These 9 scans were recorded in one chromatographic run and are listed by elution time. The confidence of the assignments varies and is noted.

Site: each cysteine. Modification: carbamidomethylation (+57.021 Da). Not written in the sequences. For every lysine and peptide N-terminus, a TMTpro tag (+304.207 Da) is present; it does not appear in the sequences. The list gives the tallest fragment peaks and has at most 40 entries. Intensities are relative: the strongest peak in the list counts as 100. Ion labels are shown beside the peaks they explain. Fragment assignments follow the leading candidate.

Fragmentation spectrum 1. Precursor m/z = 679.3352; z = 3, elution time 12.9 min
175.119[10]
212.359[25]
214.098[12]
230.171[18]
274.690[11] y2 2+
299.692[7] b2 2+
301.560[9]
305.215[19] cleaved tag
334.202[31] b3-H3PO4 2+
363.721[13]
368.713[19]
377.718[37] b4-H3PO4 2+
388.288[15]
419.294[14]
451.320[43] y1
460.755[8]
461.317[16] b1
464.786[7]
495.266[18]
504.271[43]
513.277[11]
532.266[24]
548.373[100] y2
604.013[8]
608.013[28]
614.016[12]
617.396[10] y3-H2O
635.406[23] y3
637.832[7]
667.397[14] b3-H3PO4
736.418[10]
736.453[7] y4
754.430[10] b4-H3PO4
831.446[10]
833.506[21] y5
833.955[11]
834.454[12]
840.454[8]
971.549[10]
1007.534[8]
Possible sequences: {"RHS(ph)SPSS(ph)PTSPK": "70%", "RHS(ph)SPS(ph)SPTSPK": "15%", "RHSS(ph)PSS(ph)PTSPK": "10%"}
Precursor neutral mass: 2034.984 Da

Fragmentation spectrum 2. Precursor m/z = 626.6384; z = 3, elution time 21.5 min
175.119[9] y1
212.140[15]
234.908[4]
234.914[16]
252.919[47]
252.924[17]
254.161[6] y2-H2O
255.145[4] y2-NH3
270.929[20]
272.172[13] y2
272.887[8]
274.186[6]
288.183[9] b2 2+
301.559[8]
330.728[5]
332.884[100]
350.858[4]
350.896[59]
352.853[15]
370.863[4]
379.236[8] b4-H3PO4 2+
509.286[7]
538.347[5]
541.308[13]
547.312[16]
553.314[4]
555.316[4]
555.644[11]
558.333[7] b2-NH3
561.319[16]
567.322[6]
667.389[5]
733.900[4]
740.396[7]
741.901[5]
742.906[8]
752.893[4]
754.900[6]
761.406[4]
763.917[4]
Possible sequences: {"RNLS(ph)S(ph)EEVARPR": "90%"}
Precursor mass error: +2.7 ppm; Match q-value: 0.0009; Precursor neutral mass: 1876.893 Da

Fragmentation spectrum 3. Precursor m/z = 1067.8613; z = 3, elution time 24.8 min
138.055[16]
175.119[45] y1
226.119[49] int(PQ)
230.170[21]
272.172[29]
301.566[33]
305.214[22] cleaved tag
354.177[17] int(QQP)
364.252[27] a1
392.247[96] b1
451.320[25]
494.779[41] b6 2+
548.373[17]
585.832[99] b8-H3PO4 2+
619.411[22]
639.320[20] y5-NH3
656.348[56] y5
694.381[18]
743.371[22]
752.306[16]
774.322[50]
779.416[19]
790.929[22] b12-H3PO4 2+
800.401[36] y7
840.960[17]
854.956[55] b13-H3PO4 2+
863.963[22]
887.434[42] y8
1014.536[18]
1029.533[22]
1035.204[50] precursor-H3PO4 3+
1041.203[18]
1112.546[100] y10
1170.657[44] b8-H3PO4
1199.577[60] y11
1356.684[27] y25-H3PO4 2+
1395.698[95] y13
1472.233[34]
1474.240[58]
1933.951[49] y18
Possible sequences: {"SPSQQRLS(ph)PQGQQPVSPQSGSPQQQR": "90%"}
Precursor mass error: -0.9 ppm; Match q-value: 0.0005; Precursor neutral mass: 3200.562 Da

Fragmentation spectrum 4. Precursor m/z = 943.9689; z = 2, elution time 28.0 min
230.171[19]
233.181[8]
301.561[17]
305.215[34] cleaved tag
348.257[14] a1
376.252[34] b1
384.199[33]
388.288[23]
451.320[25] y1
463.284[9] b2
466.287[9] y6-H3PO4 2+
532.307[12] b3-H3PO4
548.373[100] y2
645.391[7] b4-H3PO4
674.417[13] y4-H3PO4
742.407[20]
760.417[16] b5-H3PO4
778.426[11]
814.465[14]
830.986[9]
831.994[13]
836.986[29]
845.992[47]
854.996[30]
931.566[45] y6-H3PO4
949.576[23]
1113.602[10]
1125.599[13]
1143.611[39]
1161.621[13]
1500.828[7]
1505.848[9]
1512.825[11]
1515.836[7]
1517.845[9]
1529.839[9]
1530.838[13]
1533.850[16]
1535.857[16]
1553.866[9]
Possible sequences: {"ASS(ph)LDTRGS(ph)PK": "90%", "ASS(ph)LDT(ph)RGSPK": "5%"}
Precursor mass error: +1.9 ppm; Precursor neutral mass: 1885.923 Da

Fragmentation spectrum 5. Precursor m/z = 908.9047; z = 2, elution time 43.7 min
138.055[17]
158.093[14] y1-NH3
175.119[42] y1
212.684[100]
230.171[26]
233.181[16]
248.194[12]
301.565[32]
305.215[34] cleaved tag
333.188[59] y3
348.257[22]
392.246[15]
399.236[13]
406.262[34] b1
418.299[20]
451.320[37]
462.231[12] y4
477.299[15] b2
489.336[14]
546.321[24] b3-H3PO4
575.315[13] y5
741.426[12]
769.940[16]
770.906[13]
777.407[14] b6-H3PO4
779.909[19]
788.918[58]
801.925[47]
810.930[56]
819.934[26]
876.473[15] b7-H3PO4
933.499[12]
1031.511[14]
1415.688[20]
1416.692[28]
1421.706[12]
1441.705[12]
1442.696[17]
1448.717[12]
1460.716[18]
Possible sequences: {"TAS(ph)GSSVTS(ph)LEGTR": "65%", "TAS(ph)GSSVT(ph)SLEGTR": "15%", "TASGSS(ph)VTS(ph)LEGTR": "5%", "TASGS(ph)SVTS(ph)LEGTR": "5%"}
Precursor neutral mass: 1815.795 Da

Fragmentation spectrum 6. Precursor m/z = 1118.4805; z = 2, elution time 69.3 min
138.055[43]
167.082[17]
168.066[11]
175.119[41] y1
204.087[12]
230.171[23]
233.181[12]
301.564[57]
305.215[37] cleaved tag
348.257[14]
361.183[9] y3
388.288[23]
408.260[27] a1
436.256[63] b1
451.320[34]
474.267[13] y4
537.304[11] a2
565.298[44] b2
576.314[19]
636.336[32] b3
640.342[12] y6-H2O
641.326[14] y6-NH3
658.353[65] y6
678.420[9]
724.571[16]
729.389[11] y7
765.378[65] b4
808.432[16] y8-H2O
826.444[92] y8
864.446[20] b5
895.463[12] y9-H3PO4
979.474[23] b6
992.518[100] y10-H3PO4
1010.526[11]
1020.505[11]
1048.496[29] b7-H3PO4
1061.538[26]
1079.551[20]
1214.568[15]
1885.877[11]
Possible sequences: {"MEAEVDS(ph)PS(ph)PAPSLGER": "99%"}
Precursor mass error: -1.2 ppm; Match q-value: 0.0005; Precursor neutral mass: 2234.946 Da

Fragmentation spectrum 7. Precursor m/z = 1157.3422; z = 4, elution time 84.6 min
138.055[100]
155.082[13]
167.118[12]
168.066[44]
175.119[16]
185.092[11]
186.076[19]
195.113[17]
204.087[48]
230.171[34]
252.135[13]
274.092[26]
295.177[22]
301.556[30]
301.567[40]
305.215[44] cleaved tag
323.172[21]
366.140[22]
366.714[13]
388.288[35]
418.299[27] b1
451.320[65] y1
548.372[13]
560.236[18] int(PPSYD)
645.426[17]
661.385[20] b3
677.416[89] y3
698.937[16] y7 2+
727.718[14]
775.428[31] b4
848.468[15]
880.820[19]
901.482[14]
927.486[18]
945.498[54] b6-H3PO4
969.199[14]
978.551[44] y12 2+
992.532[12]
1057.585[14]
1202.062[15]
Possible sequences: {"LNENST(ph)PEKTDVTPSTTS(ph)PPSYDSVTKPEK": "25%", "LNENST(ph)PEKTDVT(ph)PSTTSPPSYDSVTKPEK": "15%", "LNENS(ph)TPEKTDVTPSTTS(ph)PPSYDSVTKPEK": "10%", "LNENS(ph)TPEKTDVT(ph)PSTTSPPSYDSVTKPEK": "5%"}
Precursor neutral mass: 4625.340 Da

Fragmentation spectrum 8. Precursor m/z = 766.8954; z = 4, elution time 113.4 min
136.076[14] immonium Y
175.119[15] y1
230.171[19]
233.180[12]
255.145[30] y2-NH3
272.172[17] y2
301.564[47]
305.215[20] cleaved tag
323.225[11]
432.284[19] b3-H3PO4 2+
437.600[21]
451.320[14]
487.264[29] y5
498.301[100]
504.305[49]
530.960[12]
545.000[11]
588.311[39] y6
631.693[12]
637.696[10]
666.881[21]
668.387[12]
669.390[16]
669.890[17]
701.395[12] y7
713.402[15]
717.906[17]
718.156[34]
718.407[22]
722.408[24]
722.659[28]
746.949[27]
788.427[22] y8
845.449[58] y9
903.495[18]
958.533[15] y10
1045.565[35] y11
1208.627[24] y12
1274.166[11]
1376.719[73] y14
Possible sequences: {"KGS(ph)FSGRLS(ph)PAYSLGSLTGASPR": "80%", "KGSFS(ph)GRLS(ph)PAYSLGSLTGASPR": "10%", "KGS(ph)FS(ph)GRLSPAYSLGSLTGASPR": "5%"}
Precursor neutral mass: 3063.552 Da

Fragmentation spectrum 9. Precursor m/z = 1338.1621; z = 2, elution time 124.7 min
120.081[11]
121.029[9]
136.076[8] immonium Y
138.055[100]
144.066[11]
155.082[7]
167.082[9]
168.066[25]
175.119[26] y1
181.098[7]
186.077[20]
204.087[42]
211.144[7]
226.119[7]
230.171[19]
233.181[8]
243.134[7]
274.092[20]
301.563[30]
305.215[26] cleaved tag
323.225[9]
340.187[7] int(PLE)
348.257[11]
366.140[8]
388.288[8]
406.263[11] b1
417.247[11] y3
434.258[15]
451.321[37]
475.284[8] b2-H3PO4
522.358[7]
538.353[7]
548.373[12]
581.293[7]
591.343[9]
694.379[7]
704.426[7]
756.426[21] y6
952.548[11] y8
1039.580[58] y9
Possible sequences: {"TS(ph)YQSLTELNDSPVPLELER": "45%", "TSYQS(ph)LTELNDSPVPLELER": "25%", "TSY(ph)QSLTELNDSPVPLELER": "10%", "TSYQSLT(ph)ELNDSPVPLELER": "5%"}
Precursor neutral mass: 2674.310 Da

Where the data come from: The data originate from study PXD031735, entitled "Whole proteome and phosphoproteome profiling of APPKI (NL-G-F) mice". Sampled organism(s): Mus musculus. Brain proteome and phosphoproteome of APP knock-in (NL-G-F) mice were profiled with TMT labelling and compared with wild type controls to understand molecular changes in amyloid pathology. Sample conditions: material: brain. Enzyme used for proteolysis: trypsin. Note that the data were acquired on Q Exactive HF with HCD fragmentation.